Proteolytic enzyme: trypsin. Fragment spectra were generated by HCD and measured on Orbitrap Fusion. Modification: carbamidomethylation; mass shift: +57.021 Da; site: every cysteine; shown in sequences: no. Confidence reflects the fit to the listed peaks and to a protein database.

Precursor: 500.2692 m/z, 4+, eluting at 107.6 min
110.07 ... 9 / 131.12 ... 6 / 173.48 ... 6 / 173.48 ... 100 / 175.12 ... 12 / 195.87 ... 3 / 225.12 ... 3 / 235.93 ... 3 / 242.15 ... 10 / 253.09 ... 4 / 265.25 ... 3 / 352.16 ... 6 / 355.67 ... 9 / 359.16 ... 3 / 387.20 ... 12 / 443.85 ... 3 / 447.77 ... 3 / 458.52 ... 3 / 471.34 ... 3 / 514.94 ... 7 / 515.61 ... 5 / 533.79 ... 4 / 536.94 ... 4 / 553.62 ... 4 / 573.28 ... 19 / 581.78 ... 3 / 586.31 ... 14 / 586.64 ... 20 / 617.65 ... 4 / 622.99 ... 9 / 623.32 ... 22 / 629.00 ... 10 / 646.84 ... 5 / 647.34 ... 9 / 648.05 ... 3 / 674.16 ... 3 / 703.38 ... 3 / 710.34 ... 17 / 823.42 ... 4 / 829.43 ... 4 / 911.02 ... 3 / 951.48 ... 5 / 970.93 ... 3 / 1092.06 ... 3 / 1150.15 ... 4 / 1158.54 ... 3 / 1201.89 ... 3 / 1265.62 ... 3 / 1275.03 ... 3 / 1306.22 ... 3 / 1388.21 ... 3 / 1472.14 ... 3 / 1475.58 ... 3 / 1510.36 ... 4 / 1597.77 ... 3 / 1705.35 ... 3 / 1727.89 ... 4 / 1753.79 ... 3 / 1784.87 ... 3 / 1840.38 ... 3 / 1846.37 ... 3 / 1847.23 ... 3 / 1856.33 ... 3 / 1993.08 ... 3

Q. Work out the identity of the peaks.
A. y1 175.12, y3 387.20, y4 573.28, y5 710.34, y5 2+ 355.67, y6 823.42, y7 951.48, y10 2+ 646.84, y11 2+ 703.38, y12 3+ 514.94, y13 2+ 829.43, y14 3+ 586.31, y15 3+ 629.00, b2 242.15, b2-NH3 225.12, internal-VDH 352.16, imm(H) 110.07, y14 3+ iso1 586.64

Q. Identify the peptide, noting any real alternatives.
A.
1. LQVDHIDLLQIHWPDR, probability 99%

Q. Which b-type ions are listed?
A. b2.

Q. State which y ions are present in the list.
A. y1, y3, y4, y5, y6, y7, y10, y11, y12, y13, y14 and y15.

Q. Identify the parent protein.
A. NADP-dependent oxidoreductase domain-containing protein (CHLRE_10g461900v5, A0A2K3DBZ5), residues 165 to 180.

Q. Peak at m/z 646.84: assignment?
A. m/z 646.84 = y10 2+; the last 10 residues (DLLQIHWPDR), charge 2+.